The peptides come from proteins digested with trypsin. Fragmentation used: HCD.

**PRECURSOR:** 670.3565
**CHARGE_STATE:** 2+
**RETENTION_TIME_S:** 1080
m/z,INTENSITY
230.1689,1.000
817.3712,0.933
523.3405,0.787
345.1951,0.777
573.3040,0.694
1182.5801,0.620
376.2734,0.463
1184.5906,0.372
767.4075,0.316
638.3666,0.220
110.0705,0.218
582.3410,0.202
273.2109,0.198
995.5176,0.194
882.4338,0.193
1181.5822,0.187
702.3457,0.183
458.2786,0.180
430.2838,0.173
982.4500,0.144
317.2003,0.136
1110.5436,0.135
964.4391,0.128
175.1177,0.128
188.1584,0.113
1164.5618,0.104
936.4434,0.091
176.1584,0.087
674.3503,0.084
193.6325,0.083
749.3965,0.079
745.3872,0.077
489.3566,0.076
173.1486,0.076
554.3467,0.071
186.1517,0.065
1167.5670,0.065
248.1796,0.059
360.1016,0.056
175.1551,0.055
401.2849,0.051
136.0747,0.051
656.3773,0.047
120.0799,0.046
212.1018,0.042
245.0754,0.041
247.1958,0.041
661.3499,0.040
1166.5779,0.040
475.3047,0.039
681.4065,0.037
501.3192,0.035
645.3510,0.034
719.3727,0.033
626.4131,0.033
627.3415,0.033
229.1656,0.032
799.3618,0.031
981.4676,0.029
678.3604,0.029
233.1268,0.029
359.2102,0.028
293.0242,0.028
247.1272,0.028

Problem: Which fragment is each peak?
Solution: 120.0799 imm(F), 230.1689 intact tag, 245.0754 int DE, 317.2003 a1, 345.1951 b1, 360.1016 int DED, 376.2734 y1, 430.2838 a2, 458.2786 b2, 523.3405 y2, 573.3040 b3, 638.3666 y3, 661.3499 precursor-18^2+, 674.3503 a4, 702.3457 b4, 749.3965 y4-18, 767.4075 y4, 799.3618 b5-18, 817.3712 b5, 882.4338 y5, 936.4434 a6, 964.4391 b6, 995.5176 y6

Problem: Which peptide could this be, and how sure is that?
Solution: (+229.16)-DIDEDFK(+229.16) - 0.99

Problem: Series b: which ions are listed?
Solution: b1, b2, b3, b4, b5 and b6.

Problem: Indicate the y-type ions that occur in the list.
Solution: y1, y2, y3, y4, y5 and y6.

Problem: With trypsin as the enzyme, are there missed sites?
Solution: No missed sites.

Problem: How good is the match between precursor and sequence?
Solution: The mass error is -6.6 ppm, as the calculated m/z is 670.3609.